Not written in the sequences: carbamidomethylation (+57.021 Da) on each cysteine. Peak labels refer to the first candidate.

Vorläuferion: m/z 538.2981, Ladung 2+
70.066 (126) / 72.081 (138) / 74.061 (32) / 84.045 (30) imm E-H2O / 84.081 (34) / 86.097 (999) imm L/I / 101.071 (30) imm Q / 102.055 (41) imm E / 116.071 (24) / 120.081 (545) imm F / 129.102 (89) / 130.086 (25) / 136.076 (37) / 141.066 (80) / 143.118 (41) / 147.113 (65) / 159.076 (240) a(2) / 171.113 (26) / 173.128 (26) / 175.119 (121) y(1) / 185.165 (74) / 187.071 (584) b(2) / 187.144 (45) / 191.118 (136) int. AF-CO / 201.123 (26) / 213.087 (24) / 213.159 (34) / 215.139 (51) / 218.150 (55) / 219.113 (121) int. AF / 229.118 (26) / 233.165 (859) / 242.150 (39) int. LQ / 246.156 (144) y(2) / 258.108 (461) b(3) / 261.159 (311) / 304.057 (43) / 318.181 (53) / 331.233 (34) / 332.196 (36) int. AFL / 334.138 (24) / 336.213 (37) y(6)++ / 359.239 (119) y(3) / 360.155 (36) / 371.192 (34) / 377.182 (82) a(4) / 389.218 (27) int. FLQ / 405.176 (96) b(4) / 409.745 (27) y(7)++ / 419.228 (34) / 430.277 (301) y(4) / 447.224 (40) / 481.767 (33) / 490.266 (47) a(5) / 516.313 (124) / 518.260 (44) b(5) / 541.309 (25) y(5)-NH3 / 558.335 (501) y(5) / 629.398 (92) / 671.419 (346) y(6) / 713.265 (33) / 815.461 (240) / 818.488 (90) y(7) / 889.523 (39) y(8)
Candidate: GEAFLQALAR
Reliability: almost certain, 99%
Molecular formula: C48H78N14O14
Monoisotopic mass: 1074.5822 Da
Matched intensity: 63%
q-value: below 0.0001
From protein: Sterol 24-C-methyltransferase (CNAG_03819, J9VNP9)
Residues: 68-77
Stretches of unproven order: G1-E2
Likely also present: LFGELGQIAK, 2+, precursor 538.31. Ions: y(1) 147.113, y(2) 218.150, b(2) 261.159, b(3) 318.181, y(3) 331.233, b(4) 447.224, y(5) 516.313, y(6) 629.398, y(8) 815.461

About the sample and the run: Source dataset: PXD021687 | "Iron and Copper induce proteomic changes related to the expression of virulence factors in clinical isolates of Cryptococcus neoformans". The sample under study is from Cryptococcus neoformans VNI. Digestion: trypsin. Analysis was carried out on Q Exactive HF.